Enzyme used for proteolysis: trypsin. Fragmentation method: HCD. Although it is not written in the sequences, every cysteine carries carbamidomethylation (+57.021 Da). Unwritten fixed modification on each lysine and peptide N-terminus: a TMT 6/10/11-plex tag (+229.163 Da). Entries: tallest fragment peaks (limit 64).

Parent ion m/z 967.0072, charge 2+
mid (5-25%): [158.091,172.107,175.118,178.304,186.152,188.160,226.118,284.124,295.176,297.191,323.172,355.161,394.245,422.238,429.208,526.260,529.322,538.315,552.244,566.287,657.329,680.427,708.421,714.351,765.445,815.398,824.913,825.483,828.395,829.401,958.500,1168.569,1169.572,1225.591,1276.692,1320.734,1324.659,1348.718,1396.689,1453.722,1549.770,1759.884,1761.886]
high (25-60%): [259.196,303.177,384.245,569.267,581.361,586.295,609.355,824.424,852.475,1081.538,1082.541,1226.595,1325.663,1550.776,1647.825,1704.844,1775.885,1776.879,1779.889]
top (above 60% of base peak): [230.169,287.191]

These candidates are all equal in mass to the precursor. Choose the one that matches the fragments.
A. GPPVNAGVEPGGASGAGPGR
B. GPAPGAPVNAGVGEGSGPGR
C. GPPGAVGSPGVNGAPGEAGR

C = GPPGAVGSPGVNGAPGEAGR.

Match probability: 99%
Fragment ions:
230.169,cleaved tag
287.191,b1
1082.541,y12 iso1
586.295,y6
609.355,b5
303.177,y3
1081.538,y12
384.245,b2
259.196,a1
852.475,b8
581.361,a5
569.267,y6-NH3
708.421,b6
1225.591,y14
175.118,y1
355.161,int(APGE)
284.124,int(PGE)
538.315,b4
765.445,b7
323.172,int(PPGA)
714.351,y8
422.238,int(PPGAV)
1169.572,y13 iso1
958.500,parent-NH3++
226.118,int(PGA)
1324.659,y15
680.427,a6
828.395,y9
1168.569,y13
158.091,y1-NH3
657.329,y7
1549.770,y18
1276.692,b13
815.398,y19-NH3++